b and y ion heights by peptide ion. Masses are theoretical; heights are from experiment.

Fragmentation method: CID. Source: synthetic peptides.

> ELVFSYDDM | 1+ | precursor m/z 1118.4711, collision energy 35
969.420 / 99 [b8+]
876.344 / 40 [y7+]
854.393 / 49 [b7+]
777.276 / 100 [y6+]
739.366 / 25 [b6+]
630.208 / 38 [y5+]
576.303 / 13 [b5+]
543.176 / 10 [y4+]
489.271 / 9 [b4+]
380.112 / 7 [y3+]
342.202 / 3 [b3+]

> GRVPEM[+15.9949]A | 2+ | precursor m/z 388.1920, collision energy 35
686.329 / 6 [b6+]
562.254 / 4 [y5+]
539.294 / 15 [b5+]
463.186 / 10 [y4+]
410.251 / 2 [b4+]
366.133 / 2 [y3+]
343.668 / 100 [b6++]
313.198 / 13 [b3+]
237.090 / 11 [y2+]
214.130 / 3 [b2+]

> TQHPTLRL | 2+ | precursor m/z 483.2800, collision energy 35
736.446 / 36 [y6+]
599.388 / 89 [y5+]
502.335 / 3 [y4+]
417.733 / 9 [b7++]
401.287 / 1 [y3+]
368.727 / 100 [y6++]
367.172 / 36 [b3+]
300.197 / 5 [y5++]
288.203 / 3 [y2+]
230.114 / 11 [b2+]